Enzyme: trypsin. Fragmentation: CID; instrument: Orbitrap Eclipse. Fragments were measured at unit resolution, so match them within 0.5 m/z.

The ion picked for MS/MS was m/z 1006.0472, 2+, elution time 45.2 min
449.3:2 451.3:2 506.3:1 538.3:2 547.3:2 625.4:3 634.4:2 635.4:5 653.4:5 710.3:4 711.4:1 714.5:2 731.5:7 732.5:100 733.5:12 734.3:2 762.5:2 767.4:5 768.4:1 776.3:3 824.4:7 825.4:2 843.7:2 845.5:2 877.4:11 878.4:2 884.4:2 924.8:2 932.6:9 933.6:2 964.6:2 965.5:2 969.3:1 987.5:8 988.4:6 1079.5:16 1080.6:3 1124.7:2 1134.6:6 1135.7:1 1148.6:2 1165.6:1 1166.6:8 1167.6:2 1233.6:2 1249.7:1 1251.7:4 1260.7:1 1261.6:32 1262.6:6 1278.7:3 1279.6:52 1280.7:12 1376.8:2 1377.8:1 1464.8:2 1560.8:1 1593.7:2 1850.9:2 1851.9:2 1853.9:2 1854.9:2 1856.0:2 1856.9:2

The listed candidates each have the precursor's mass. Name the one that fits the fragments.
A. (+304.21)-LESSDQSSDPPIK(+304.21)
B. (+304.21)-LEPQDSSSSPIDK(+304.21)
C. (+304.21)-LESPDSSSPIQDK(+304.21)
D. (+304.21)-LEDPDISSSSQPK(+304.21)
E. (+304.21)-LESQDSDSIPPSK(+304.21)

Answer: E ((+304.21)-LESQDSDSIPPSK(+304.21)). Count the b and y ions that match: 9 for A, 9 for B, 12 for C, 7 for D and 21 for E.

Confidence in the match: 99%
Fragment annotation:
mz,ion
451.3,y1+
538.3,y2+
635.4,y3+
732.5,y4+
845.5,y5+
932.6,y6+
1134.6,y8+
625.4,y9++
1464.8,y11+
547.3,b2+
634.4,b3+
762.5,b4+
877.4,b5+
1079.5,b7+
1166.6,b8+
1279.6,b9+
1560.8,b12+
714.5,y4-H2O+
1148.6,b8-H2O+
1261.6,b9-H2O+
1251.7,a9+
733.5,y4+ M+1
878.4,b5+ M+1
933.6,y6+ M+1
1080.6,b7+ M+1
1135.7,y8+ M+1
1167.6,b8+ M+1
1280.7,b9+ M+1